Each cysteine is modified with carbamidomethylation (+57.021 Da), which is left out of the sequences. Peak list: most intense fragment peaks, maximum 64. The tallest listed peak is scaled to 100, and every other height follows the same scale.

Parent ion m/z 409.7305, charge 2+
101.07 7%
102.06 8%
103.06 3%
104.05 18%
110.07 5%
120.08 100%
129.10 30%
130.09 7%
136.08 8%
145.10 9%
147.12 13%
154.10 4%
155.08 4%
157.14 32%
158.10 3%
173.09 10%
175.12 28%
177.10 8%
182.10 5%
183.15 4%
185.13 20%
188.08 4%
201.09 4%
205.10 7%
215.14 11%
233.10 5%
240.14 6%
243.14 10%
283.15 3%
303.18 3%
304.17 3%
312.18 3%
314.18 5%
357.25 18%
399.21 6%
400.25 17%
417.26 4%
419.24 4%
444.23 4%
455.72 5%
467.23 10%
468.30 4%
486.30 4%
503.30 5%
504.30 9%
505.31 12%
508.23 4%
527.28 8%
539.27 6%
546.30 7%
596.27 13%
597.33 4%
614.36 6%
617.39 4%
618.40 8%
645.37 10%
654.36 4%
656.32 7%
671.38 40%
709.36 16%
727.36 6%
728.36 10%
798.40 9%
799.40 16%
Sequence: FGQEPIK
P(correct): 99%
Modifications: none
Error: +15.9 ppm
Intensity explained: 38%
Backbone bonds with an ion: 5 of 6
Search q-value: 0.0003
Taxon: Carnobacterium divergens
Neutral mass: 817.446 Da
Order not shown by the fragments: P5-I6
Annotation:
147.12	y1
357.25	y3
486.30	y4
614.36	y5
671.38	y6
205.10	b2
129.10	y1-H2O
130.09	y1-NH3
597.33	y5-NH3
654.36	y6-NH3
177.10	a2
101.07	immonium Q
102.06	immonium E
120.08	immonium F
Likely also present: IALEAAEQSHR (3+, m/z 408.89): y1 175.12, b2 185.13, y2 312.18, y3 399.21, y4 527.28, y5 656.32, y6 727.36, y7 798.40

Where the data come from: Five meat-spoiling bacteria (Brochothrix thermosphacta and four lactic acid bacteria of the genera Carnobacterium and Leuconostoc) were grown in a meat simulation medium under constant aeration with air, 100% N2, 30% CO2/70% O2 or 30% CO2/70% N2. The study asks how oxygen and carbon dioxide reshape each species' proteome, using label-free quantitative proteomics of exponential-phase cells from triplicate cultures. Digestion of the proteins employed trypsin. Instrument used: Q Exactive HF-X. Fragmentation used: HCD.